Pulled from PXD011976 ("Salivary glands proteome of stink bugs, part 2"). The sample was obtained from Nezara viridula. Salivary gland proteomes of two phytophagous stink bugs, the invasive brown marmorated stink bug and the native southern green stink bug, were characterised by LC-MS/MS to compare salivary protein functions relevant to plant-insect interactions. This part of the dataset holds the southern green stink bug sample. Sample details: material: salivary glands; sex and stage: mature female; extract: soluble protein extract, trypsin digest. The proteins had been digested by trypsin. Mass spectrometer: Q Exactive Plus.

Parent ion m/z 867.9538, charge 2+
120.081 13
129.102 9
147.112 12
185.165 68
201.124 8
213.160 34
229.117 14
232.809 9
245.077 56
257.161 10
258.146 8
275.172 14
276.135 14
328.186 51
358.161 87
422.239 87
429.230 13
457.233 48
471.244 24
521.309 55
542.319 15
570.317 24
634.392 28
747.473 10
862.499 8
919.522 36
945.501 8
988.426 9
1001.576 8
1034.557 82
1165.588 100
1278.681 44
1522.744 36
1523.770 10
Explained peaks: y10 (1165.59); internal LDE (358.16); y3 (422.24); y9 (1034.56); a2 (185.17); internal DE (245.08); y4 (521.31); b3 (328.19); b4 (457.23); y11 (1278.68); y8 (919.52); y13 (1522.74); b2 (213.16); y5 (634.39); internal LDEL (471.24); b5 (570.32); a5 (542.32); internal LD (229.12); y2 (275.17); internal FQ (276.14); imm(F) (120.08); y1 (147.11); y2-H2O (257.16); y6 (747.47); b9 (988.43); y1-H2O (129.10); internal LD-CO (201.12); y7 (862.50); y2-NH3 (258.15)
Call: VLDELMDGDIIVFQK (near certain, 99%)
Modified residues: none; Molecular formula: C78H127N17O25S; Monoisotopic mass: 1733.8910 Da; Precursor error: +1.2 ppm; Matched intensity: 95%; Bond coverage: 13 of 14; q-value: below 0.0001; Organism: Nezara viridula; Precursor neutral mass: 1733.893 Da